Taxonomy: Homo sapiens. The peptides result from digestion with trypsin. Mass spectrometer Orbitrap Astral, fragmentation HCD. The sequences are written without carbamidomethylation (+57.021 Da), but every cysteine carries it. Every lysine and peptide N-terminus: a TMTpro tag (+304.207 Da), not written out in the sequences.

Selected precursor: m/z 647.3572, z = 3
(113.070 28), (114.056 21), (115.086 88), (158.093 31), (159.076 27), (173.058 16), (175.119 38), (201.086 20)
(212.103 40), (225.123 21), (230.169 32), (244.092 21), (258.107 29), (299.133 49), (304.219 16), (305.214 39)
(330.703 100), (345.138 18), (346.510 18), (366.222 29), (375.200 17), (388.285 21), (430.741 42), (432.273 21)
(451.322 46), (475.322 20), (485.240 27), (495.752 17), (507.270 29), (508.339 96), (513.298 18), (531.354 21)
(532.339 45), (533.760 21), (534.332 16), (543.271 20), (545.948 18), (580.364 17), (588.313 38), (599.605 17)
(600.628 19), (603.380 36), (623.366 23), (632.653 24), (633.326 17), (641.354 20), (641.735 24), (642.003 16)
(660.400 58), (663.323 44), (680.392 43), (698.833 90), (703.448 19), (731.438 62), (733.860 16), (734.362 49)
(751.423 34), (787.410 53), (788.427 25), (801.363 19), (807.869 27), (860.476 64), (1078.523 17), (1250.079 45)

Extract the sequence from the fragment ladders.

At charge 3+, a precursor m/z of 647.3572 gives a neutral mass of 1939.050 Da.

y series, reading in from the C-terminus, initial value water plus a proton (19.018):
y1 451.322: +432.304 = K(+304.21)
y2 508.339: +57.017 = G
y3 623.366: +115.027 = possibly D
y4 680.392: +57.026 = G
y5 751.423: +71.031 = A
What remains between the final y ion and the whole peptide (MH+)? 1188.63 = a gap of unknown composition

b series read N-terminus first; origin at a proton (1.007):
b2 475.322: +474.315 = a gap that could be A + V, or G + L/I, after taking off the terminal +304.21
b3 603.380: +128.058 = Q
b4 660.400: +57.020 = G
b5 731.438: +71.038 = A
b6 860.476: +129.038 = E

Between the cleavages of b 860.476 and y 751.423, by the precursor mass: 329.17 = a gap of unknown composition

What the steps support is [474.315 Da]QGAE[329.17 Da]AG[115.027 Da]GK; they leave the rest open.

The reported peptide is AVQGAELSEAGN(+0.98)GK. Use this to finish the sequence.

The gap of 474.315 is (+304.21)-AV, calculated 474.313.
The gap of 329.17 is LSE, calculated 329.159.
The gap of 115.027 is N(+0.98), calculated 115.027.
The peptide's calculated mass is 1939.051 Da.

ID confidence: secure, 99%
Identified fragments:
  508.339 y2
  860.476 b6
  731.438 b5
  660.400 b4
  451.322 y1
  680.392 y4
  305.214 whole tag
  603.380 b3
  751.423 y5
  258.107 int. GAE
  623.366 y3
  244.092 int. AGN(+0.98)
  475.322 b2
  641.354 parent-H2O^3
  703.448 a5
  345.138 int. SEAG